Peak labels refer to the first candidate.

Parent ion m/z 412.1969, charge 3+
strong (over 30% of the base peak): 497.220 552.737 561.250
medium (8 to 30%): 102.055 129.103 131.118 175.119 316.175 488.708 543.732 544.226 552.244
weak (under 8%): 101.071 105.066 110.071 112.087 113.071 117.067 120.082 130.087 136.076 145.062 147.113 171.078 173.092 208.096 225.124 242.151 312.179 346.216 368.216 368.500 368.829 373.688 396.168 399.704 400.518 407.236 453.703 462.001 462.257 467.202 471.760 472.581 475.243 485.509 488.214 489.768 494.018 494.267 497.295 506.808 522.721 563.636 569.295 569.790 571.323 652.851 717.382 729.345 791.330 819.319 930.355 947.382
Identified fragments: 101.071 = imm Q; 110.071 = imm H; 112.087 = imm R-NH3; 136.076 = imm Y; 175.119 = y1; 225.124 = b2-NH3; 242.151 = b2; 312.179 = y2; 316.175 = y4^2+; 373.688 = y5^2+; 453.703 = y6^2+; 475.243 = y3; 488.214 = y7-H2O^2+; 488.708 = y7-NH3^2+; 497.220 = y7^2+; 552.244 = y8-H2O^2+; 552.737 = y8-NH3^2+; 561.250 = y8^2+; 729.345 = y5-NH3
Ranking:
1. LQSC(cam)DRYHR (confident, 99%)
Molecular formula: C50H79N19O16S | Mass error: +1.3 ppm | Matched intensity: 65% | Bond coverage: 8 of 8 | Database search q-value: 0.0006

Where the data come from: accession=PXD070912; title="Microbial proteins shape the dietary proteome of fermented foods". Metaproteomic survey of 17 fermented foods, each analysed in triplicate, to measure how much microbial protein contributes to the food proteome. This subset holds three tempeh runs. Sample details: material: tempeh; extract: SDS lysate, S-Trap tryptic peptides. For digestion, trypsin was used. Instrument: Orbitrap Exploris 480 (fragmentation by HCD).